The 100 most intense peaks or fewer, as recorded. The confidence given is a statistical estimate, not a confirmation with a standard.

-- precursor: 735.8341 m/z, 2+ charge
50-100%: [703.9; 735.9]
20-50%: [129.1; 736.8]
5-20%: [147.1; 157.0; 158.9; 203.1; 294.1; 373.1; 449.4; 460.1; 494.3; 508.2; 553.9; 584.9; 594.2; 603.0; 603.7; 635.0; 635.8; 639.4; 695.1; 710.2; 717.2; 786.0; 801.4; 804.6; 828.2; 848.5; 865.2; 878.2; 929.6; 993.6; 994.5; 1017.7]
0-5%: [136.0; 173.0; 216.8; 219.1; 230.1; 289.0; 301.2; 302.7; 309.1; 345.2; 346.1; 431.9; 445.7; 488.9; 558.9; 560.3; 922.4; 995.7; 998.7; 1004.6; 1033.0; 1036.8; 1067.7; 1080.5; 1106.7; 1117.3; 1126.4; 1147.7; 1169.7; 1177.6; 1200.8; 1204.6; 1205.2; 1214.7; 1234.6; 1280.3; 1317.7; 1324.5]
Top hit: SDTSSKEIEEAM[Oxidation]K
How sure: confident
Could also be: none
Modifications: oxidation on M12
Precursor mass error: -1.3 ppm
Cleavages seen: 9 of 12
Species: Mus musculus
Order not fixed by the main ion series: S1-D2, T3-S4, E7-I8
Matched peaks: 129.1 y1-H2O, 635.0 y11 2+, 717.2 b7-H2O, 147.1 y1, 294.1 y2, 460.1 b5-H2O, 865.2 y7, 848.5 b8, 494.3 y4, 993.6 y8, 373.1 b4-H2O, 553.9 b10 2+, 203.1 b2, 1106.7 b10, 1324.5 b12, 1080.5 y9, 1177.6 b11

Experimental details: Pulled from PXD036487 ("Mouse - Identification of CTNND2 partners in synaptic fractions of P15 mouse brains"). Sample source (organism): Mus musculus. Conditions of this sample: strain: Swiss; material: brain synaptic membrane fraction; time: postnatal day 15. Digested with trypsin. MS2 spectra: HCD, acquired on Orbitrap Fusion. Low-resolution MS/MS; allow 0.5 m/z on fragment masses.